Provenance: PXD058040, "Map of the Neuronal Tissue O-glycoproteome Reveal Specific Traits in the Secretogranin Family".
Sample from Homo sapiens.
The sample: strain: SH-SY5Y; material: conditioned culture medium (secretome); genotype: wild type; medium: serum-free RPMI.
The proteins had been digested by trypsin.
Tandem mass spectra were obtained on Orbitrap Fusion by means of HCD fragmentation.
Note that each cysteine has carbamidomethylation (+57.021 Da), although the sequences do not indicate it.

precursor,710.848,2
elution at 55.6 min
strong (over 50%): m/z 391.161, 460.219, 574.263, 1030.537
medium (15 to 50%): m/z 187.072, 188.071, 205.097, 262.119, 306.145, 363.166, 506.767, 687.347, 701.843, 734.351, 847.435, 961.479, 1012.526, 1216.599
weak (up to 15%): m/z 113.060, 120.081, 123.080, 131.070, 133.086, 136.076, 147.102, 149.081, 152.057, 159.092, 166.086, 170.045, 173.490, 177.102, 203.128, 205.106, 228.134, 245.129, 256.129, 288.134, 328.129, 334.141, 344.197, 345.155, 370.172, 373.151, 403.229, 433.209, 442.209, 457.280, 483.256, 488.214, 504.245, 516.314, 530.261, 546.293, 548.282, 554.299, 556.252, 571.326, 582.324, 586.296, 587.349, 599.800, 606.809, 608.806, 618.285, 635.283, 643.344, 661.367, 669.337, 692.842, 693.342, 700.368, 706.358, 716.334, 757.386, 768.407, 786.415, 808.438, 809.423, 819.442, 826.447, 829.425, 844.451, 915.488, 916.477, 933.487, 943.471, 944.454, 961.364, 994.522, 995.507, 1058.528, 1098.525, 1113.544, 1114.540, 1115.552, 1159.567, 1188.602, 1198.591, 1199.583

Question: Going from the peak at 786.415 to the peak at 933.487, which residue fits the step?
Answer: That is a gap of 147.072, so it matches phenylalanine (F) (residue mass 147.068).

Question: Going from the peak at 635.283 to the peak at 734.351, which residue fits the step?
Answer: Between the peaks lies a gap of 99.068, matching valine (V), for which the residue mass is 99.068.

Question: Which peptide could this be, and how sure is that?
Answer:
#1 GFGEPFVLNPGTW, probability 99%

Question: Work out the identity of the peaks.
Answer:
* 120.081 = imm F
* 159.092 = imm W
* 177.102 = a2
* 187.072 = GE internal
* 205.097 = b2
* 228.134 = LN internal
* 245.129 = PF internal
* 256.129 = PGT internal
* 262.119 = b3
* 288.134 = y2-H2O
* 306.145 = y2
* 334.141 = FGE internal
* 344.197 = PFV internal
* 345.155 = y3-H2O
* 363.166 = y3
* 370.172 = NPGT internal
* 373.151 = b4-H2O
* 391.161 = b4
* 442.209 = y4-H2O
* 457.280 = PFVL internal
* 460.219 = y4
* 488.214 = b5
* 556.252 = y5-H2O
* 571.326 = PFVLN internal
* 574.263 = y5
* 635.283 = b6
* 669.337 = y6-H2O
* 687.347 = y6
* 701.843 = precursor-H2O^2
* 706.358 = a7
* 716.334 = b7-H2O
* 734.351 = b7
* 768.407 = y7-H2O
* 786.415 = y7
* 819.442 = a8
* 829.425 = b8-H2O
* 847.435 = b8
* 933.487 = y8
* 943.471 = b9-H2O
* 944.454 = b9-NH3
* 961.479 = b9
* 1012.526 = y9-H2O
* 1030.537 = y9
* 1058.528 = b10
* 1098.525 = b11-NH3
* 1115.552 = b11
* 1188.602 = a12
* 1198.591 = b12-H2O
* 1199.583 = b12-NH3
* 1216.599 = b12